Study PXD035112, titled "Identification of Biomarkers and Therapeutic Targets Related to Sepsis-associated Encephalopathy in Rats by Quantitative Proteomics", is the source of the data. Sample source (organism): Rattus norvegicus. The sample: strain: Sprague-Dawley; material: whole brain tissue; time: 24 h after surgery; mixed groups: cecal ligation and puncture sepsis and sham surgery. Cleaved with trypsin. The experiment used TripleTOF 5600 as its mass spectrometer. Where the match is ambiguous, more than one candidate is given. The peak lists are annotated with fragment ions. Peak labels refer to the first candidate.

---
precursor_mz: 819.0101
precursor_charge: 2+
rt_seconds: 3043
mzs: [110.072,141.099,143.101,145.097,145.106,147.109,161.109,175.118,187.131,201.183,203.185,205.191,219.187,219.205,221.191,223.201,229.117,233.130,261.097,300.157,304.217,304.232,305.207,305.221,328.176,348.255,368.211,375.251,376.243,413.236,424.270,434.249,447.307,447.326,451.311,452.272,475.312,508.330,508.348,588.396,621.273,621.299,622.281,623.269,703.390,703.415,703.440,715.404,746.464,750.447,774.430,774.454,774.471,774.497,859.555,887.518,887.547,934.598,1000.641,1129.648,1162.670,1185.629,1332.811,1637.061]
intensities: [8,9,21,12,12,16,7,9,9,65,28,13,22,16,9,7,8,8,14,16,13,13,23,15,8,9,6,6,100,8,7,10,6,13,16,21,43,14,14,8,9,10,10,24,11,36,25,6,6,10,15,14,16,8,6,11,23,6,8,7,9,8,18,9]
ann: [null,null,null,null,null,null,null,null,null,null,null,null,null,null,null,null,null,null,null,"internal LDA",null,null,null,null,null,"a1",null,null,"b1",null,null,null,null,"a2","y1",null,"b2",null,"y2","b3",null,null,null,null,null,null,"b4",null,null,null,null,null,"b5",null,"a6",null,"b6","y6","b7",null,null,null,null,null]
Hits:
#1 (+304.21)-AVLDALLEGK(+304.21) (confidence 0.99)
Chemical formula: C60[13C]14H129N17[15N]2O21; Matched intensity: 31%; Bond coverage: 9 of 9; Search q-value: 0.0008; Observed mass: 1636.006 Da; Residues the ladder does not order: none